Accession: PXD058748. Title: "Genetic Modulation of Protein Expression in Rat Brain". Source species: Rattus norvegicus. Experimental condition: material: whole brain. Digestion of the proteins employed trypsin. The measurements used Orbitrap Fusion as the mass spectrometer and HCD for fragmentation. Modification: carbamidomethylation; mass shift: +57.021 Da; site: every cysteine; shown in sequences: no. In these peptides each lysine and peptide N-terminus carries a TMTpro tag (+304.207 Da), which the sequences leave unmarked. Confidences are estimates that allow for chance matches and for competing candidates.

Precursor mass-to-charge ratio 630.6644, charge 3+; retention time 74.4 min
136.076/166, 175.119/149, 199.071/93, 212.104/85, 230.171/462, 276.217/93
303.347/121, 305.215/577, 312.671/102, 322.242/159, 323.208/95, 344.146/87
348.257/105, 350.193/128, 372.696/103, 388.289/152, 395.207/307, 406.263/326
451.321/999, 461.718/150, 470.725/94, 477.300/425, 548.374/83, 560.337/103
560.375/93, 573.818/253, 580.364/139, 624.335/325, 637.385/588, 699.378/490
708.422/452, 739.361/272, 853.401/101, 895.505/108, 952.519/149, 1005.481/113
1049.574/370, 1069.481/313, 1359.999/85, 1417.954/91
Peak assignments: 305.22 intact tag, 406.26 b1, 451.32 y1, 477.30 b2, 560.34 b3-CH4SO, 580.36 y2, 624.34 b3, 637.39 y3, 708.42 y4, 739.36 b4, 853.40 b5, 1005.48 b7-CH4SO, 1069.48 b7
Best hit: TAM(ox)DNSEIAGEK
How sure: 0.99
Modified residues: oxidation on M3 | Cleavages seen: 10 of 11 | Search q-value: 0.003 | Protein: MICOS complex subunit Mic60 (Immt, Q3KR86) | Residues: 210-221 | Species: Rattus norvegicus | Precursor neutral mass: 1888.971 Da | Order not fixed by the main ion series: S6-E7